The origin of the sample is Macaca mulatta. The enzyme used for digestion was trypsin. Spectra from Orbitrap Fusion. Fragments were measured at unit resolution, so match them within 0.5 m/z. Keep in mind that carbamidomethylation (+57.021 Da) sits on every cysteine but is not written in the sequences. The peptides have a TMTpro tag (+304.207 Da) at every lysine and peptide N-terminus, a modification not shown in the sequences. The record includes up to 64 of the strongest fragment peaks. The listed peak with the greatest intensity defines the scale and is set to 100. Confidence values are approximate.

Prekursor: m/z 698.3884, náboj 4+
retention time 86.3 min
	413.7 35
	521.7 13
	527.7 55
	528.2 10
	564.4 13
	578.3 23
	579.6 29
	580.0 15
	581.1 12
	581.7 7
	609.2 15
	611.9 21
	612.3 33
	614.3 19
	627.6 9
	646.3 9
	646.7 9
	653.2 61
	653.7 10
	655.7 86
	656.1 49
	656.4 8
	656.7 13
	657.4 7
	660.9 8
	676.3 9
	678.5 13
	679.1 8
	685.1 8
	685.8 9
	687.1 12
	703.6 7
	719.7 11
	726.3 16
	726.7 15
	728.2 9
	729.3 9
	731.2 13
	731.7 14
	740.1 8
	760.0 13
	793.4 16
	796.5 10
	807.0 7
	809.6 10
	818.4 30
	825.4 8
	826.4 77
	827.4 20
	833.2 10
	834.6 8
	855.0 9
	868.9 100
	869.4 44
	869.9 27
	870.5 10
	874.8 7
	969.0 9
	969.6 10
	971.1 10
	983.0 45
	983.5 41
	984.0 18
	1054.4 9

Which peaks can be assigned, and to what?
614.3  y2 +KY
729.3  y3 +D
826.4  y4 +P
413.7  y4(2+)
1054.4  y6 +PM
874.8  y13(2+)
685.1  b10(2+)
868.9  b14(2+)
612.3  b15(3+) +P
983.0  b16(2+) +M
655.7  b16(3+)
527.7  b12(3+) or y6(2+)
818.4  b5 or y12(2+)
827.4  y4 iso1

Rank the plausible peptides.
AVVLMSHLGRPDGVPMPDKY
Probability correct: 99%